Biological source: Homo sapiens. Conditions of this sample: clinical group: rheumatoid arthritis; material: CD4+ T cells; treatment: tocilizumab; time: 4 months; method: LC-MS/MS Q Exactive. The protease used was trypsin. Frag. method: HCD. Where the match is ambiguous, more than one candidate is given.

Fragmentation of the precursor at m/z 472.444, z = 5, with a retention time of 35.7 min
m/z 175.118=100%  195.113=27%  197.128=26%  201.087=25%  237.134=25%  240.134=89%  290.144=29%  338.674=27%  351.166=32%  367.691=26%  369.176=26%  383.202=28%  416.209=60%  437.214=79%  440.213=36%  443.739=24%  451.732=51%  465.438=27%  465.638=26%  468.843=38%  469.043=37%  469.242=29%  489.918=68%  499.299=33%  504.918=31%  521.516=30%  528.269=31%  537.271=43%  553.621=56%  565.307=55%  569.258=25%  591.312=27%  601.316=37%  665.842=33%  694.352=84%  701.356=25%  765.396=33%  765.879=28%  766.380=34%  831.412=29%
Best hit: EKEAELKEAEKELHEKFDR
Confidence: 0.99
PTMs: none | Chemical formula: C102H164N28O36 | Calculated mass: 2357.1863 Da | Explained intensity: 69% | Cleavages seen: 13 of 18 | Taxon: Homo sapiens | Measured neutral mass: 2357.184 Da
Peak identities: [(175.118, "y1"), (290.144, "y2"), (437.214, "y3"), (565.307, "y4"), (694.352, "y5"), (831.412, "y6"), (416.209, "y6++"), (537.271, "y8++"), (601.316, "y9++"), (665.842, "y10++"), (701.356, "y11++"), (765.879, "y12++"), (553.621, "y13+++"), (591.312, "y14+++"), (338.674, "y5-H2O++"), (528.269, "y8-H2O++"), (240.134, "b2-H2O"), (369.176, "b3-H2O"), (440.213, "b4-H2O"), (569.258, "b5-H2O"), (468.843, "parent-H2O^5"), (469.043, "parent-NH3^5"), (201.087, "internal EA"), (469.242, "parent-NH3^5 iso1"), (766.380, "y12++ iso1")]